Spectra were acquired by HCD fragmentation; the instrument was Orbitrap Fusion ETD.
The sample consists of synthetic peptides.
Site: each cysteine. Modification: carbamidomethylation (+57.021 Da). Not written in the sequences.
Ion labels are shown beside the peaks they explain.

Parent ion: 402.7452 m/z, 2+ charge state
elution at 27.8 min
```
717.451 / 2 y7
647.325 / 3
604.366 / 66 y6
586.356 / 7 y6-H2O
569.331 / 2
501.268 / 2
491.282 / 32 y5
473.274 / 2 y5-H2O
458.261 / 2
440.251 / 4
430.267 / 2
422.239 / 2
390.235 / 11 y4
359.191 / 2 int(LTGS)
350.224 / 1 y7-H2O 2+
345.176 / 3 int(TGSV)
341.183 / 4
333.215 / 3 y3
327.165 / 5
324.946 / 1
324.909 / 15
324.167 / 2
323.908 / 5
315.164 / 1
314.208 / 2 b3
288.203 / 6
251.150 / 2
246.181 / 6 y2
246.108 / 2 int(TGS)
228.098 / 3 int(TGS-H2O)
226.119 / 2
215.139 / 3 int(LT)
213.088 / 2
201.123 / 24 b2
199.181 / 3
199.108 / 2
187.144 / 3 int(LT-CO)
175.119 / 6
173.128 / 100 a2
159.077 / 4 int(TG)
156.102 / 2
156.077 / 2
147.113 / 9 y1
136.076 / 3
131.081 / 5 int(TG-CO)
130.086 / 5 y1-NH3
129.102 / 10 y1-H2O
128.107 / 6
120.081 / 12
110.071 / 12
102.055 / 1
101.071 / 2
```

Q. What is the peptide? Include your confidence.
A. SLLTGSVK (0.99)

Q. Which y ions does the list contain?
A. y1, y2, y3, y4, y5, y6 and y7.

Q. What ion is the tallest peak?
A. Identity of m/z 173.128: a2 - the first 2 residues (SL), charge 1+, minus CO.

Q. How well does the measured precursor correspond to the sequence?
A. Since the calculated m/z is 402.7449, the error works out to +0.7 ppm.